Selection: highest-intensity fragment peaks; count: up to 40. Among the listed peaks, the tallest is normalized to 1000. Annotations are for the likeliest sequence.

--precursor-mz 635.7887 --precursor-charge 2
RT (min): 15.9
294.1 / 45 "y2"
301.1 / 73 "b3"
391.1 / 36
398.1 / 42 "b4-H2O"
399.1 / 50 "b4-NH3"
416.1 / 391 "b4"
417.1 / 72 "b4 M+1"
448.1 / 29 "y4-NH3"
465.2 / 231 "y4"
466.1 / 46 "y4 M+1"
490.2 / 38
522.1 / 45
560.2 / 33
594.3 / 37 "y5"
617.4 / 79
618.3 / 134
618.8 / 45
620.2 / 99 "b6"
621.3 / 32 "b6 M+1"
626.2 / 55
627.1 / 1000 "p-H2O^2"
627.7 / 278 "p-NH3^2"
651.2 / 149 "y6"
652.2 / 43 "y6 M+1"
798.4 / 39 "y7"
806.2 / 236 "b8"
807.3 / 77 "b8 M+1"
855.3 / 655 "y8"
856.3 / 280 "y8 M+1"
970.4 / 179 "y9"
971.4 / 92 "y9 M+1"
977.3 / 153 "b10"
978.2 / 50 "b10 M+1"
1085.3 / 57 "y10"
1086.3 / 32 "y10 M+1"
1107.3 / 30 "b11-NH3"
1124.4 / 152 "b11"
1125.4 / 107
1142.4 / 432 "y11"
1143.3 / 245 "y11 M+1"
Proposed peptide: KGDDGFGEGNFK (very strong)
Mods: none
Molecular formula: C55H79N15O20
Monoisotopic mass: 1269.5626 Da
Error: +0.2 ppm
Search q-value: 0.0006

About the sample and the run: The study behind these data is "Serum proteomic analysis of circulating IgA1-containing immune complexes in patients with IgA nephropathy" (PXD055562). Recorded for this sample: organism: Homo sapiens; material: blood serum; extract: polymeric IgA1 fraction. Digestion: trypsin. Instrument for these spectra: LTQ Orbitrap Velos. Expect fragment mass errors of up to 0.5 m/z.